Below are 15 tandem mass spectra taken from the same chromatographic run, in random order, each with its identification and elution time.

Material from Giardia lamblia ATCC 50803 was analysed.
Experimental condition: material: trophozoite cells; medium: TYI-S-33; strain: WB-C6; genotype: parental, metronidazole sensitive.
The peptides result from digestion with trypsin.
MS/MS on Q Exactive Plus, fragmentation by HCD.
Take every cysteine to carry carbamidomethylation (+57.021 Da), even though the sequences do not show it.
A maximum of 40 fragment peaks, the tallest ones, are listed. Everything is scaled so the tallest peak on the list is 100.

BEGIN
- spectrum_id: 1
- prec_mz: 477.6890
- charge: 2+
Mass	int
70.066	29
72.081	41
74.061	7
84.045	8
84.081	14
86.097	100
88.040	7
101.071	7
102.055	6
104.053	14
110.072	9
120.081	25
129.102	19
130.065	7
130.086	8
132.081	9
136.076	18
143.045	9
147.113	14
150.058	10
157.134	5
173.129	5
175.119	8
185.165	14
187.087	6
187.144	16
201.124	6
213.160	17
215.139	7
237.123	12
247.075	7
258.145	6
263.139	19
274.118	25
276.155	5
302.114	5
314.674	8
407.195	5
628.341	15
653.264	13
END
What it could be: {"DWDMMEK": 0.99}
Peaks accounted for:
- immonium E-18, 84.05
- immonium K-17, 84.08
- a1, 88.04
- immonium E, 102.06
- immonium M, 104.05
- y1-18, 129.10
- y1-17, 130.09
- y1, 147.11
- y2-18, 258.15
- a2, 274.12
- y2, 276.16
- b2, 302.11
- y3, 407.20
- y5, 653.26
RT (min): 59.4

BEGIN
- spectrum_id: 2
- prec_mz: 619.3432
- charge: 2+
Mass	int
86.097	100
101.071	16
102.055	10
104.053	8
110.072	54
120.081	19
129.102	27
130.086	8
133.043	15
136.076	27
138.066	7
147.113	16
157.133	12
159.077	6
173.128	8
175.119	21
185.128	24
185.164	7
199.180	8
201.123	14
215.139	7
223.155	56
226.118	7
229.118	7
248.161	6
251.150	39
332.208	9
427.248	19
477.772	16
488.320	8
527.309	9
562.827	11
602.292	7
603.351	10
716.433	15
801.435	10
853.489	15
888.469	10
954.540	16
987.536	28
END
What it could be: {"HIVSPIDDLTK": 0.99}
Peaks accounted for:
- immonium L/I, 86.10
- immonium H, 110.07
- y1-18, 129.10
- y1-17, 130.09
- y1, 147.11
- internal ID-28, 201.12
- internal LT, 215.14
- a2, 223.16
- internal ID, 229.12
- y2, 248.16
- b2, 251.15
- b3-18, 332.21
- y7, 801.44
- y8, 888.47
- y9, 987.54
RT (min): 54.5

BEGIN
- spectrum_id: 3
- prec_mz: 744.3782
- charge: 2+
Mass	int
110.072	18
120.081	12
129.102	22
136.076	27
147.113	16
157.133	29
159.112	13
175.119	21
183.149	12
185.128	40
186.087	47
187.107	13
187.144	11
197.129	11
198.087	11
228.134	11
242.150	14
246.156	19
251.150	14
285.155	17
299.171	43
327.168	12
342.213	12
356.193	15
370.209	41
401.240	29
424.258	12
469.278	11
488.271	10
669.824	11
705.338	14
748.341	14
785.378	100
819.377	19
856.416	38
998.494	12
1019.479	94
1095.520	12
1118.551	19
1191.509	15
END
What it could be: {"ALNAVYAPPSEAER": 0.99}
Peaks accounted for:
- immonium Y, 136.08
- a2, 157.13
- y1, 175.12
- b2, 185.13
- internal NA, 186.09
- internal LN, 228.13
- internal NAV, 285.16
- b3, 299.17
- a4, 342.21
- b4, 370.21
- b5, 469.28
- y7, 785.38
- y8, 856.42
- y9, 1019.48
- y10, 1118.55
RT (min): 50.2

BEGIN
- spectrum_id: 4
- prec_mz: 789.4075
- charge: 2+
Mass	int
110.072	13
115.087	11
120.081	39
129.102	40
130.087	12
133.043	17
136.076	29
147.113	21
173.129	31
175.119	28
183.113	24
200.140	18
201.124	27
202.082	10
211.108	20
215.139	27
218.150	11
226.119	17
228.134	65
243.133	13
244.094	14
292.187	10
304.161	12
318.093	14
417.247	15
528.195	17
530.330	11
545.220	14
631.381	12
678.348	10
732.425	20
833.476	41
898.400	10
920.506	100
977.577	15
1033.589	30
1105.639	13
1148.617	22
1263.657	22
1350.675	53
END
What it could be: {"LNSDDLSTTTLLER": 0.99}
Peaks accounted for:
- internal LS-28, 173.13
- y1, 175.12
- internal LS-18, 183.11
- a2, 200.14
- internal LS, 201.12
- internal NS, 202.08
- b2-17, 211.11
- internal TL, 215.14
- b2, 228.13
- internal LE, 243.13
- y2, 304.16
- internal SDD, 318.09
- y3, 417.25
- b5-17, 528.20
- y4, 530.33
- b5, 545.22
- y5, 631.38
- y6, 732.43
- y7, 833.48
- y8, 920.51
- y9, 1033.59
- y10, 1148.62
- y12, 1350.68
RT (min): 70.4

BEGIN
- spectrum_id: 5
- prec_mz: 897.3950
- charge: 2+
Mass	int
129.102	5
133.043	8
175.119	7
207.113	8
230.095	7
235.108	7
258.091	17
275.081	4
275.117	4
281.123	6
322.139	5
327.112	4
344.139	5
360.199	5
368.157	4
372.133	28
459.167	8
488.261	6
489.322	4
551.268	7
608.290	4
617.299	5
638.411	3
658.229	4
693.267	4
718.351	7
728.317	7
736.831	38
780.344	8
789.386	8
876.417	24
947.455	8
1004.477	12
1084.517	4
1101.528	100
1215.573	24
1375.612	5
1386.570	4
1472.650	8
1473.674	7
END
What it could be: {"SFSPCNPGASATEQANR": 0.99}
Peaks accounted for:
- immonium C(cam), 133.04
- y1, 175.12
- a2, 207.11
- internal PC-28, 230.10
- b2, 235.11
- internal PC, 258.09
- internal CN, 275.08
- b3, 322.14
- y3, 360.20
- internal PCN, 372.13
- internal SPCN, 459.17
- y4, 488.26
- y11(2+), 551.27
- y12(2+), 608.29
- y5, 617.30
- b6, 693.27
- y6, 718.35
- y14-17(2+), 728.32
- y14(2+), 736.83
- y15(2+), 780.34
- y7, 789.39
- y8, 876.42
- y9, 947.46
- y10, 1004.48
- y11, 1101.53
- y12, 1215.57
- y13, 1375.61
- y14, 1472.65
RT (min): 41.6

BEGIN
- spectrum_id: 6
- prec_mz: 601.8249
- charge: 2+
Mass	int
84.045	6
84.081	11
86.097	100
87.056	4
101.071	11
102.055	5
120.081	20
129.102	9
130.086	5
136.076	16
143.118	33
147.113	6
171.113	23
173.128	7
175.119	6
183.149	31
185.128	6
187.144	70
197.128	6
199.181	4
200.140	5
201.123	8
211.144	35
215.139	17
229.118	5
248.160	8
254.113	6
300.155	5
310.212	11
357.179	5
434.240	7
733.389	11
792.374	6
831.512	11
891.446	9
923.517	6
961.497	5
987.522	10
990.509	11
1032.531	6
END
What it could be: {"GLADIAEVWTK": 0.99}
Peaks accounted for:
- immonium E-18, 84.05
- immonium K-17, 84.08
- immonium L/I, 86.10
- immonium E, 102.06
- y1-18, 129.10
- y1-17, 130.09
- a2, 143.12
- y1, 147.11
- b2, 171.11
- y2, 248.16
- internal LAD, 300.16
- b4, 357.18
- y3, 434.24
- y6, 733.39
- y8, 961.50
- y9, 1032.53
RT (min): 88.9

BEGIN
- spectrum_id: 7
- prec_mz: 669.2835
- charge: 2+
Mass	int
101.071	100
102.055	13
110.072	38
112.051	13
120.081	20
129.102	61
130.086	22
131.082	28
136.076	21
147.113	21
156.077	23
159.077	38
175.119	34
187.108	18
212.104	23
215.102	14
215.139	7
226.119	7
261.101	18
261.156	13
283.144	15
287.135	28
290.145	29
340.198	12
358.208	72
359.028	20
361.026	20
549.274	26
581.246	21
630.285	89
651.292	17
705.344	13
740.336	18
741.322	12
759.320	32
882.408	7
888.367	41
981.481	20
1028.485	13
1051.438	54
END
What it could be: {"SAQYEEPQDDR": 0.99}
Peaks accounted for:
- immonium Q, 101.07
- immonium E, 102.06
- a2, 131.08
- immonium Y, 136.08
- b2, 159.08
- y1, 175.12
- b3, 287.14
- y2, 290.15
- y9-18(2+), 581.25
- y5, 630.29
- y6-18, 741.32
- y6, 759.32
- y7, 888.37
- y8, 1051.44
RT (min): 23.9

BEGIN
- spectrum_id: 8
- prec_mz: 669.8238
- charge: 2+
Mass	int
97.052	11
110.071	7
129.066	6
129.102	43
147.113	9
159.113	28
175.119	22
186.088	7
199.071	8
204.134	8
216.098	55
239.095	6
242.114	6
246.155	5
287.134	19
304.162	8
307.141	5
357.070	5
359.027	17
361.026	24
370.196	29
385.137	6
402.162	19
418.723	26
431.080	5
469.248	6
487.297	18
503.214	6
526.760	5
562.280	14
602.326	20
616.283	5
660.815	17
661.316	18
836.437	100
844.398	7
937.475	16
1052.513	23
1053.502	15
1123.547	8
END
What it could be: {"TNADTPHDAAVAR": 0.99}
Peaks accounted for:
- immonium H, 110.07
- y1, 175.12
- internal NA, 186.09
- b2-17, 199.07
- b2, 216.10
- y2, 246.16
- b3, 287.13
- y7(2+), 370.20
- b4-17, 385.14
- b4, 402.16
- y8(2+), 418.72
- y9(2+), 469.25
- y5, 487.30
- b5, 503.21
- y10(2+), 526.76
- y11(2+), 562.28
- y6, 602.33
- parent-18(2+), 660.82
- parent-17(2+), 661.32
- y8, 836.44
- y9, 937.48
- y10, 1052.51
- y11, 1123.55
RT (min): 14.4

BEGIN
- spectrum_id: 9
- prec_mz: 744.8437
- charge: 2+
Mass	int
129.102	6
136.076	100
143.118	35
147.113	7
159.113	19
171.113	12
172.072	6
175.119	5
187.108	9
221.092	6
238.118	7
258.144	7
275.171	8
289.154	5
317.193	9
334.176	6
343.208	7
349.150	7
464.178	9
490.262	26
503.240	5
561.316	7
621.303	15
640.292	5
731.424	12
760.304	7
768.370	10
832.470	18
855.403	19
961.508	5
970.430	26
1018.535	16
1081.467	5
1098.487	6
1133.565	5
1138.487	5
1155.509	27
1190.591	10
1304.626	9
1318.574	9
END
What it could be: {"GIYGQDSFMSQQK": 0.99}
Peaks accounted for:
- y1-18, 129.10
- immonium Y, 136.08
- a2, 143.12
- y1, 147.11
- b2, 171.11
- internal YG, 221.09
- y2-17, 258.14
- y2, 275.17
- b3, 334.18
- internal YGQ, 349.15
- internal YGQD, 464.18
- y4, 490.26
- y5, 621.30
- y6, 768.37
- y7, 855.40
- y8, 970.43
- y9-17, 1081.47
- y9, 1098.49
- y10-17, 1138.49
- y10, 1155.51
- y11, 1318.57
RT (min): 56.2

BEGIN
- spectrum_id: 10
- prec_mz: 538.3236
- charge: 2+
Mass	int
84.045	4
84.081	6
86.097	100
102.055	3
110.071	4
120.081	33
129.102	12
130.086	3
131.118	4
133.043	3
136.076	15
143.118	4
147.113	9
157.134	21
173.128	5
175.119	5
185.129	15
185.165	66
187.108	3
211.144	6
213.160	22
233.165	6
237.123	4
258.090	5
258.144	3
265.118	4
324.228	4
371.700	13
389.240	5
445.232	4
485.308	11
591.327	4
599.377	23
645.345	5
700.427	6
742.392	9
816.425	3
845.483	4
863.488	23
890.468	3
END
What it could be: {"LVYTPLIEK": 0.99}
Peaks accounted for:
- immonium E-18, 84.05
- immonium K-17, 84.08
- immonium L/I, 86.10
- immonium E, 102.06
- y1-18, 129.10
- y1-17, 130.09
- immonium Y, 136.08
- y1, 147.11
- a2, 185.17
- internal PL, 211.14
- b2, 213.16
- internal YT-28, 237.12
- y2-18, 258.14
- internal YT, 265.12
- internal PLI, 324.23
- y3, 389.24
- y5, 599.38
- y6, 700.43
- y7-18, 845.48
- y7, 863.49
RT (min): 61.4

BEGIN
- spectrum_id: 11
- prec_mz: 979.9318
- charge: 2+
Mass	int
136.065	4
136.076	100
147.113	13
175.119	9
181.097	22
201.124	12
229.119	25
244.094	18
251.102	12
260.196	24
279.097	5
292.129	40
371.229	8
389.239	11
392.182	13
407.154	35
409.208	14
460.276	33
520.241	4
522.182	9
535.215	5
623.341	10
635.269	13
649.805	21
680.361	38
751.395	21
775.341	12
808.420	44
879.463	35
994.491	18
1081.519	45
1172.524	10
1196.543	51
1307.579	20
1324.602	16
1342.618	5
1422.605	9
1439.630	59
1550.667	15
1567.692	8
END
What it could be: {"IDYQDQDSDAGAGYAELK": 0.99}
Peaks accounted for:
- immonium Y, 136.08
- y1, 147.11
- a2, 201.12
- b2, 229.12
- internal QD, 244.09
- internal DY-28, 251.10
- y2, 260.20
- internal DY, 279.10
- internal YQ, 292.13
- y3-18, 371.23
- y3, 389.24
- b3, 392.18
- internal DYQ, 407.15
- y4, 460.28
- b4, 520.24
- internal DYQD, 522.18
- internal YQDQ, 535.22
- y5, 623.34
- b5, 635.27
- y6, 680.36
- y7, 751.40
- y15-18(2+), 775.34
- y8, 808.42
- y9, 879.46
- y10, 994.49
- y11, 1081.52
- y12, 1196.54
- y13-17, 1307.58
- y13, 1324.60
- y14-17, 1422.61
- y14, 1439.63
- y15-17, 1550.67
- y15, 1567.69
RT (min): 59.8

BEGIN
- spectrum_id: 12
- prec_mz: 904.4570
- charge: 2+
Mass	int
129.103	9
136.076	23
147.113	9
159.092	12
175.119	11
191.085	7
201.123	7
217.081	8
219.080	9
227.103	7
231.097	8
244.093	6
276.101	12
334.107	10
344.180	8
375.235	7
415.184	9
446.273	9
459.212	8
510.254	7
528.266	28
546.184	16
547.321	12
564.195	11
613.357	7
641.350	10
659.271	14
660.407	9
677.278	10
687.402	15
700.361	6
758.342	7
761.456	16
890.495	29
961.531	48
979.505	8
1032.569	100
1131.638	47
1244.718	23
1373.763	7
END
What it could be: {"SMDTELVAAETLTATVR": 0.99}
Peaks accounted for:
- y1, 175.12
- a2, 191.09
- internal TV, 201.12
- internal DT, 217.08
- b2, 219.08
- internal TE, 231.10
- b3, 334.11
- internal TEL, 344.18
- y3, 375.24
- y4, 446.27
- internal DTEL, 459.21
- b5-18, 546.18
- y5, 547.32
- b5, 564.20
- b6-18, 659.27
- y6, 660.41
- b6, 677.28
- b7-18, 758.34
- y7, 761.46
- y8, 890.50
- y9, 961.53
- y10, 1032.57
- y11, 1131.64
- y12, 1244.72
- y13, 1373.76
RT (min): 94.0

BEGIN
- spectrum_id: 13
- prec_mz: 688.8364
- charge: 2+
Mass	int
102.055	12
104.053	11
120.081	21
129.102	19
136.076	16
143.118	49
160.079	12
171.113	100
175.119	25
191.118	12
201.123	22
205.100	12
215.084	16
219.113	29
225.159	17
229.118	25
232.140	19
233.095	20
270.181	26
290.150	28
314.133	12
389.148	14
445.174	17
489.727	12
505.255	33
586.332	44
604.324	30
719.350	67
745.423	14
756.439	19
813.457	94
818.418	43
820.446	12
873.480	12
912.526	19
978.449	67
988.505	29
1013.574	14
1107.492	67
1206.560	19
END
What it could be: {"VAVECVDVCLGR": 0.99}
Peaks accounted for:
- immonium E, 102.06
- a2, 143.12
- b2, 171.11
- y1, 175.12
- internal VE-28, 201.12
- internal VE, 229.12
- y2, 232.14
- b3, 270.18
- internal VEC, 389.15
- y8(2+), 489.73
- y4, 505.26
- y5, 604.32
- y6, 719.35
- y7, 818.42
- y8, 978.45
- y9, 1107.49
- y10, 1206.56
RT (min): 62.1

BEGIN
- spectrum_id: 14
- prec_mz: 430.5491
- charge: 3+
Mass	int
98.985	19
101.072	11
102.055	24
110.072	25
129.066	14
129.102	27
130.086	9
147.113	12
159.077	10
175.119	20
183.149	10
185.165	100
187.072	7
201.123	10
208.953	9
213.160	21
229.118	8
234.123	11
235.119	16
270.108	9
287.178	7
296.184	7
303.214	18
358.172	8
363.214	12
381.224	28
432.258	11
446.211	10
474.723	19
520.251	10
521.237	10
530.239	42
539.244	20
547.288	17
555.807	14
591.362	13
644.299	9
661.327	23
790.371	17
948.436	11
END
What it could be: {"LVEGTENDEKR": 0.99}
Peaks accounted for:
- immonium E, 102.06
- internal GT, 159.08
- y1, 175.12
- a2, 185.17
- internal EG, 187.07
- internal VE-28, 201.12
- b2, 213.16
- internal VE, 229.12
- y2, 303.21
- y3, 432.26
- y7(2+), 446.21
- y8(2+), 474.72
- y9-18(2+), 530.24
- y9(2+), 539.24
- y4, 547.29
- y5-17, 644.30
- y5, 661.33
- y6, 790.37
- y8, 948.44
RT (min): 12.0

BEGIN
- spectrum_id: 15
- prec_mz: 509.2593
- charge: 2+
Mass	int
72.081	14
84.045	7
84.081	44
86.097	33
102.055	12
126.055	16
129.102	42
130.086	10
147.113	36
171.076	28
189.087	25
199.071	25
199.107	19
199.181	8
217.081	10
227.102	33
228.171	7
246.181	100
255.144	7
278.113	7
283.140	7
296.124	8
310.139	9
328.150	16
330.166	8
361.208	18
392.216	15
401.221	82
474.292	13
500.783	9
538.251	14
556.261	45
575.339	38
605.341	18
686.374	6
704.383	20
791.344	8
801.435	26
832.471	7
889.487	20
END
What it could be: {"ESPETIDVK": 0.99}
Peaks accounted for:
- immonium V, 72.08
- immonium E-18, 84.05
- immonium K-17, 84.08
- immonium L/I, 86.10
- a1, 102.06
- y1-18, 129.10
- y1-17, 130.09
- y1, 147.11
- a2, 189.09
- b2-18, 199.07
- internal PE-28, 199.11
- b2, 217.08
- internal PE, 227.10
- y2-18, 228.17
- y2, 246.18
- b3-18, 296.12
- internal PET-18, 310.14
- internal PET, 328.15
- internal TID, 330.17
- y3, 361.21
- y7-18(2+), 392.22
- y7(2+), 401.22
- y4, 474.29
- internal PETID, 556.26
- y5, 575.34
- y6-18, 686.37
- y6, 704.38
- y7, 801.44
RT (min): 31.2